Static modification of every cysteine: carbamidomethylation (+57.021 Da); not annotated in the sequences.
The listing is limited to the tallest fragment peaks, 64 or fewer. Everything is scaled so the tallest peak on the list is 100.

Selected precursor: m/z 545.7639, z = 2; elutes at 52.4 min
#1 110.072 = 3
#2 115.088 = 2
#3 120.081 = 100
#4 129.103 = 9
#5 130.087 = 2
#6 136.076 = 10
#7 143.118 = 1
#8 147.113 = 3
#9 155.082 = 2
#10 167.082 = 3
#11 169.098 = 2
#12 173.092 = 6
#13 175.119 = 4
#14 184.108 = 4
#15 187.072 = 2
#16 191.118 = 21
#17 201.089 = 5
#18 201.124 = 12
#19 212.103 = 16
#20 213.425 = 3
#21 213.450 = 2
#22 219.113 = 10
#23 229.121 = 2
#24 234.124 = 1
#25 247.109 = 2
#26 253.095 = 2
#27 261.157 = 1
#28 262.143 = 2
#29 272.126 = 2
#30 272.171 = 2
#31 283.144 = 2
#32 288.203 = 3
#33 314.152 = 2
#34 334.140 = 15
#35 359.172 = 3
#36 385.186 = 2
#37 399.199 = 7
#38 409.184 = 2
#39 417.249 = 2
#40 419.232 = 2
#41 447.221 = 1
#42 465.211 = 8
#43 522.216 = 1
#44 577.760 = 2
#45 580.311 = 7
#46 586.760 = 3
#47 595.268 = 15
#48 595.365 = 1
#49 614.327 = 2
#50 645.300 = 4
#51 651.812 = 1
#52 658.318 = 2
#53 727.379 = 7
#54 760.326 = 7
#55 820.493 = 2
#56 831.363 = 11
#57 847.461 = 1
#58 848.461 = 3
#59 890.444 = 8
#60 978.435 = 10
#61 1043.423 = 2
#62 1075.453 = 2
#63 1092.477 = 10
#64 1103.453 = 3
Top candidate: AEYFYELR
Probability: 99%
Modified residues: none | Elemental formula: C52H71N11O15 | Intensity explained: 39% | Backbone bonds with an ion: 6 of 7 | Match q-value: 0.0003 | From protein: protein-tyrosine-phosphatase (LOC569071, A0A8M3ANF4) | Position in protein: 218-225 | Observed mass: 1089.513 Da
Peaks accounted for: 120.081: imm F | 136.076: imm Y | 173.092: a2 | 175.119: y1 | 201.089: b2 | 288.203: y2 | 417.249: y3 | 580.311: y4 | 727.379: y5 | 890.444: y6

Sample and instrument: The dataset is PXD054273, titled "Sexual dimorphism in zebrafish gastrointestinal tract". The biological material was derived from Danio rerio. Experimental condition: material: gastrointestinal tract. The proteins underwent trypsin digestion. Acquisition: HCD on Q Exactive HF.